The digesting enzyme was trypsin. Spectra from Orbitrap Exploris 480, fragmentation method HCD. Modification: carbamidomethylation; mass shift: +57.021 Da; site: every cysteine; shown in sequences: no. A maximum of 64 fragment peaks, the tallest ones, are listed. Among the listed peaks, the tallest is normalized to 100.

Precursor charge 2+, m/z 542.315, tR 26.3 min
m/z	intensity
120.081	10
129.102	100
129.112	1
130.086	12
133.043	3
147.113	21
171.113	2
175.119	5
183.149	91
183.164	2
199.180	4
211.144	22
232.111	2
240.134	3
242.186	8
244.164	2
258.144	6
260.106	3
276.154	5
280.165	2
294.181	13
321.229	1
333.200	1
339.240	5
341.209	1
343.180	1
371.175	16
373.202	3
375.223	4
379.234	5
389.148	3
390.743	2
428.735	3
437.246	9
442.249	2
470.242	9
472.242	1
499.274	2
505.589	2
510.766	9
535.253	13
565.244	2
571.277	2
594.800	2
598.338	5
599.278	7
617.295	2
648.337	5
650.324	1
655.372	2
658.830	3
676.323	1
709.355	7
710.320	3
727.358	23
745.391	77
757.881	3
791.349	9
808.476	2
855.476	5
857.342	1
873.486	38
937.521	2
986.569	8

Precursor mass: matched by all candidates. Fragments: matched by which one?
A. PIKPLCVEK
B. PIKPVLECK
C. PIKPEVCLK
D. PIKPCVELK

Result: A, PIKPLCVEK. Matches (b and y ions) = 14 for A, 10 for B, 10 for C and 10 for D.

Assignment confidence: almost certain
Fragment annotation:
y1-H2O 129.102
y1-NH3 130.086
immonium C(cam) 133.043
y1 147.113
a2 183.149
b2 211.144
internal CV-CO 232.111
internal IK 242.186
y2-H2O 258.144
internal CV 260.106
y2 276.154
b3-H2O 321.229
b3 339.240
internal PLC 371.175
y6(2+) 373.202
y3 375.223
internal CVE 389.148
y7-NH3(2+) 428.735
y7(2+) 437.246
internal PLCV 470.242
y4 535.253
y5 648.337
y6 745.391
b7 808.476
y7-H2O 855.476
y7 873.486
b8 937.521
y8 986.569